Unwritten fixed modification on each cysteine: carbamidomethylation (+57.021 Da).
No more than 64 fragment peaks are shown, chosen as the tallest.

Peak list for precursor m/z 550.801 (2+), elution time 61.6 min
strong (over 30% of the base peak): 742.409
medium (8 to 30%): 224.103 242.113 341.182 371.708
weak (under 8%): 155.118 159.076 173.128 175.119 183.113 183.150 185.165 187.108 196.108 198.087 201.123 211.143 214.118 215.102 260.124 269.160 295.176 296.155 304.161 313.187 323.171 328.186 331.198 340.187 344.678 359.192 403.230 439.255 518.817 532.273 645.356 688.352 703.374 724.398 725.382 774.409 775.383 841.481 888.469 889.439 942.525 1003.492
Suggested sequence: GTTVPIEVER
Confidence in the match: confident, 99%
Modifications: none
Formula: C47H81N13O17
Matched intensity: 72%
Cleavages seen: 8 of 9
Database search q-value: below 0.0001
Protein: Chaperone protein DnaJ 2 (dnaJ2, O66921)
Organism: Aquifex aeolicus
Measured neutral mass: 1099.587 Da
Matched peaks: 175.119 -> y1, 304.161 -> y2, 403.230 -> y3, 532.273 -> y4, 645.356 -> y5, 742.409 -> y6, 371.708 -> y6²⁺, 841.481 -> y7, 942.525 -> y8, 159.076 -> b2, 260.124 -> b3, 359.192 -> b4, 724.398 -> y6-H2O, 725.382 -> y6-NH3, 242.113 -> b3-H2O, 341.182 -> b4-H2O, 331.198 -> a4, 173.128 -> TV-CO internal, 183.113 -> TV-H2O internal, 183.150 -> PI-CO internal, 201.123 -> TV internal, 211.143 -> PI internal, 340.187 -> PIE internal, 439.255 -> VPIE internal
Probable co-eluting peptide: LVDALQTADR (2+), giving 328.186 -> b3, 703.374 -> y6, 774.409 -> y7, 889.439 -> y8

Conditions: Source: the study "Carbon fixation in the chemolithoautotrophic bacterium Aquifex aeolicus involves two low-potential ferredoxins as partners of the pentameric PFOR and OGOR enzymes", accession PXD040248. The origin of the sample is Aquifex aeolicus. Shotgun proteomic profiling of the chemolithoautotrophic hyperthermophile Aquifex aeolicus grown on hydrogen, thiosulfate and CO2, to check which carbon fixation enzymes (reverse TCA cycle, putative Wood-Ljungdahl-like pathway) are produced. These two runs are duplicate total-protein extracts prepared with the S-Trap method; there is no experimental contrast. The protease here was trypsin. Precursors were fragmented using HCD; instrument: Q Exactive.